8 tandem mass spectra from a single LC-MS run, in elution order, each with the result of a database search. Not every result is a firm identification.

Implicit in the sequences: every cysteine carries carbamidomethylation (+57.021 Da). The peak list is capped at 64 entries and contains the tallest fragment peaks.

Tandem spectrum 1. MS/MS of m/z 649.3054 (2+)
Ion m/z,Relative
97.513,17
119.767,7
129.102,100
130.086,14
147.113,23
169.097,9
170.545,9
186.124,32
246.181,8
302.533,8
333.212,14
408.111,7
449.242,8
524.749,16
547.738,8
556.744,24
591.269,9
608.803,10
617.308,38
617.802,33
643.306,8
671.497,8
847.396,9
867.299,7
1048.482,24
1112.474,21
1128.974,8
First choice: GKGGSMHM[+15.9949]YSVK
Certainty: likely, 75%
Alternative assignments: GKGGSM[+15.9949]HMYSVK (unlikely, 15%)
Localization is not certain.
Ions assigned, assuming the first:
| m/z | ion |
|---|---|
| 129.102 | y1-H2O |
| 617.308 | parent-CH4SO++ |
| 186.124 | b2 |
| 1048.482 | y10-CH4SO |
| 556.744 | y10++ |
| 147.113 | y1 |
| 1112.474 | y10 |
| 524.749 | y10-CH4SO++ |
| 333.212 | y3 |
| 130.086 | y1-NH3 |
| 169.097 | b2-NH3 |
| 246.181 | y2 |
| 547.738 | y10-H2O++ |
| 643.306 | y5 |

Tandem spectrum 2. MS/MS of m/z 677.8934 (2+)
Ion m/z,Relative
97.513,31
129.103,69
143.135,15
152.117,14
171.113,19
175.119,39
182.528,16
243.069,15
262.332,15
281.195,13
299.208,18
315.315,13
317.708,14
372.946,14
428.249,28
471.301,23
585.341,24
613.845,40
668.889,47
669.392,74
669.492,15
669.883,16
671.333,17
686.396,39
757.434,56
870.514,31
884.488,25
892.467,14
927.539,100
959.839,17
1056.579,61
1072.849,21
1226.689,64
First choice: KGLEGLATNPAKR
Certainty: confident, 99%
Calculated mass: 1353.7728 Da
Order not shown by the fragments: G2-L3, P10-K12
Ions assigned:
| m/z | ion |
|---|---|
| 927.539 | y9 |
| 669.392 | b7 |
| 1226.689 | y12 |
| 1056.579 | y10 |
| 757.434 | y7 |
| 668.889 | parent-H2O++ |
| 613.845 | y12++ |
| 175.119 | y1 |
| 686.396 | y6 |
| 870.514 | y8 |
| 428.249 | b4 |
| 884.488 | b9 |
| 585.341 | y5 |
| 471.301 | y4 |
| 171.113 | int(GL) |
| 299.208 | b3 |
| 281.195 | b3-H2O |

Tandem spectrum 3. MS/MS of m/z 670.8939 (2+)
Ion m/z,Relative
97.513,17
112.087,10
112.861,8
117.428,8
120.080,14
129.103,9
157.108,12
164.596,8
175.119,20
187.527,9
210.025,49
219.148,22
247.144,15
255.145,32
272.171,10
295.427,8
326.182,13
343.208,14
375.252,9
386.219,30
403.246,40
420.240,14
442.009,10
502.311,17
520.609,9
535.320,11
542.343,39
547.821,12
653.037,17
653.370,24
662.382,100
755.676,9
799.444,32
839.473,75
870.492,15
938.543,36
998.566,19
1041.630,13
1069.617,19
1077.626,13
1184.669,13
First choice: FVRVPAEAKAPR
Certainty: confident, 99%
Calculated mass: 1339.7725 Da
Order not shown by the fragments: F1-V2, P5-E7
Ions assigned:
| m/z | ion |
|---|---|
| 662.382 | parent-NH3++ |
| 839.473 | y8 |
| 403.246 | b3 |
| 542.343 | y5 |
| 938.543 | y9 |
| 255.145 | y2-NH3 |
| 799.444 | b7 |
| 386.219 | b3-NH3 |
| 653.370 | b6-NH3 |
| 219.148 | a2 |
| 175.119 | y1 |
| 998.566 | b9 |
| 1069.617 | b10 |
| 502.311 | b4 |
| 870.492 | b8 |
| 247.144 | b2 |
| 420.240 | y8++ |
| 343.208 | y3 |
| 120.080 | imm. F |
| 1077.626 | y10-NH3 |
| 326.182 | y3-NH3 |
| 157.108 | y1-H2O |
| 547.821 | y10++ |
| 272.171 | y2 |
| 112.087 | imm. R-NH3 |
| 375.252 | a3 |

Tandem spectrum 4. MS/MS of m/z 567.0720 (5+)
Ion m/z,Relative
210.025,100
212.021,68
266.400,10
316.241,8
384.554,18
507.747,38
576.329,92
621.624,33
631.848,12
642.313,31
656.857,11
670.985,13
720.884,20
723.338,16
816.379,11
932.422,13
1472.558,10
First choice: NVIHDGSVFPTEHDPATPTTHEHHR
Certainty: possible, 60%
Ions assigned:
| m/z | ion |
|---|---|
| 507.747 | y8++ |
| 621.624 | y16+++ |
| 642.313 | y11++ |
| 723.338 | b7 |
| 816.379 | y6 |

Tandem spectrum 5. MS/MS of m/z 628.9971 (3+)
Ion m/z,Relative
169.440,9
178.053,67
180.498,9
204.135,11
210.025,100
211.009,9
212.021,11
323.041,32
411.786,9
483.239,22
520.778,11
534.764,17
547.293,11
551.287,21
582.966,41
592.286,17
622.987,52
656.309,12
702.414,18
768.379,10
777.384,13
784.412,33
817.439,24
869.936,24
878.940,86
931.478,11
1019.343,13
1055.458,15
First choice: KPTRWDFHDIEKQGK
Certainty: confident, 99%
Calculated mass: 1883.9642 Da
Order not shown by the fragments: P2-D6, I10-Q13
Ions assigned:
| m/z | ion |
|---|---|
| 878.940 | y14++ |
| 622.987 | parent-H2O+++ |
| 784.412 | b6 |
| 817.439 | y7 |
| 869.936 | b14++ |
| 551.287 | y9++ |
| 702.414 | y6 |
| 592.286 | b9++ |
| 204.135 | y2 |
| 931.478 | b7 |

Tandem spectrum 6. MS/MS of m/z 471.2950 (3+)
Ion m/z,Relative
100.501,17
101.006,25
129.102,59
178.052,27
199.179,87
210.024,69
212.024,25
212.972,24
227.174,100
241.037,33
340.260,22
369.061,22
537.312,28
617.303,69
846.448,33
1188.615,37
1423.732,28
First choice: LLLLLTKPVMDR
Certainty: probable, 90%
Calculated mass: 1410.8632 Da
Order not shown by the fragments: T6-K7, P8-R12
Ions assigned:
| m/z | ion |
|---|---|
| 227.174 | b2 |
| 199.179 | a2 |
| 617.303 | y5 |
| 846.448 | y7 |
| 340.260 | b3 |

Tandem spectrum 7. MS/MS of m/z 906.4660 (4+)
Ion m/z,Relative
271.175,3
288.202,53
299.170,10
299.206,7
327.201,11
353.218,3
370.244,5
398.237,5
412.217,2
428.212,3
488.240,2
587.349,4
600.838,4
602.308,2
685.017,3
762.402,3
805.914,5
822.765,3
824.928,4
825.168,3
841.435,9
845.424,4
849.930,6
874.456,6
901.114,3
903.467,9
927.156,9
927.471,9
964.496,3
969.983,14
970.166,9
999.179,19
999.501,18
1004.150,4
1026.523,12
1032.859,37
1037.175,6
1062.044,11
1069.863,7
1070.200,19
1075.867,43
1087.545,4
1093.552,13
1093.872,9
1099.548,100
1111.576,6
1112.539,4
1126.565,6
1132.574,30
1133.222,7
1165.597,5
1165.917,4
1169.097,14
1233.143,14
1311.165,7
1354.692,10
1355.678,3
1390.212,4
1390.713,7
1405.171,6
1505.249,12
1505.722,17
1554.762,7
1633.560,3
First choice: GAVVAETSEASGVKDVALQEASHGEQRTVEALDLR
Certainty: confident, 99%
Calculated mass: 3621.8234 Da
Order not shown by the fragments: G1-A2, G12-V13, Q19-E20, H23-E25, Q26-E30, A31-D33, L34-R35
Ions assigned:
| m/z | ion |
|---|---|
| 1099.548 | y31+++ |
| 288.202 | y2 |
| 1075.867 | y30+++ |
| 1032.859 | y29+++ |
| 1132.574 | y32+++ |
| 999.179 | y28+++ |
| 969.983 | y17++ |
| 1169.097 | y21++ |
| 1233.143 | y22++ |
| 1026.523 | y18++ |
| 1062.044 | y19++ |
| 327.201 | b4 |
| 1354.692 | y25++ |
| 970.166 | y27+++ |
| 841.435 | y15++ |
| 903.467 | y25+++ |
| 927.156 | y26+++ |
| 1390.713 | y26++ iso1 |
| 299.206 | a4 |
| 1554.762 | b17-NH3 |
| 1311.165 | y24++ |
| 1111.576 | y20++ |
| 874.456 | y24+++ |
| 1165.597 | y33+++ |
| 398.237 | b5 |
| 370.244 | a5 |
| 805.914 | y14++ |
| 1390.212 | y26++ |
| 600.838 | y10++ |
| 1112.539 | b33+++ |
| 587.349 | y5 |
| 762.402 | y13++ |
| 271.175 | y2-NH3 |

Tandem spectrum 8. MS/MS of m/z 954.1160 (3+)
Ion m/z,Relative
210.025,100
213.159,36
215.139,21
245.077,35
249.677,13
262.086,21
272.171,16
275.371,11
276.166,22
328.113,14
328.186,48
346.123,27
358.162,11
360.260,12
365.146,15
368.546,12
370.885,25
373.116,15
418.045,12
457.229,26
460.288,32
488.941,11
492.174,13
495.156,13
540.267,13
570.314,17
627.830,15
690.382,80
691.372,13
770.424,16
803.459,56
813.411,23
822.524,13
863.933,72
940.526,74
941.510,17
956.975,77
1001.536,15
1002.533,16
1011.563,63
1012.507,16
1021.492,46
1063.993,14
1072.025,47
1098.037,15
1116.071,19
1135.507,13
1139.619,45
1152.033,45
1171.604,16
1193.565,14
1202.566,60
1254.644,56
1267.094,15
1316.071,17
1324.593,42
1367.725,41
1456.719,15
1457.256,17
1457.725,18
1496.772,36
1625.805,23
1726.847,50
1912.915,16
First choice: VLDETCTEWTEELDQAHITEAITR
Certainty: confident, 99%
Calculated mass: 2859.3233 Da
Order not shown by the fragments: V1-L2, T19-E20, A21-I22, T23-R24
Ions assigned:
| m/z | ion |
|---|---|
| 690.382 | y6 |
| 956.975 | y16++ |
| 940.526 | y8 |
| 863.933 | y15++ |
| 1011.563 | y9 |
| 1202.566 | y20++ |
| 803.459 | y7 |
| 1254.644 | y11 |
| 1726.847 | y15 |
| 328.186 | b3 |
| 1072.025 | y18++ |
| 1021.492 | y17++ |
| 1152.033 | y19++ |
| 1139.619 | y10 |
| 1324.593 | y22++ |
| 1367.725 | y12 |
| 213.159 | b2 |
| 1496.772 | y13 |
| 245.077 | int(DE) |
| 460.288 | y4 |
| 346.123 | int(DET) |
| 457.229 | b4 |
| 1625.805 | y14 |
| 813.411 | y14++ |
| 276.166 | y2 |
| 262.086 | int(TC) |
| 215.139 | int(IT) |
| 1316.071 | y22-NH3++ |
| 570.314 | y10++ |
| 1012.507 | y17-H2O++ |
| 1912.915 | y16 |
| 627.830 | y11++ |
| 1267.094 | y21++ |
| 1193.565 | y20-H2O++ |
| 328.113 | int(DET-H2O) |
| 540.267 | b5-H2O |
| 492.174 | int(ETCT) |
| 358.162 | int(LDE) |

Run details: Organisms in this study: Leishmania tarentolae and Trypanosoma cruzi cruzi. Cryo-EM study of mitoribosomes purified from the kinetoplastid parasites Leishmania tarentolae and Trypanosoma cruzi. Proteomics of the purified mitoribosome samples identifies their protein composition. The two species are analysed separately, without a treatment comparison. The sample was digested using trypsin. For these measurements the instrument was Q Exactive.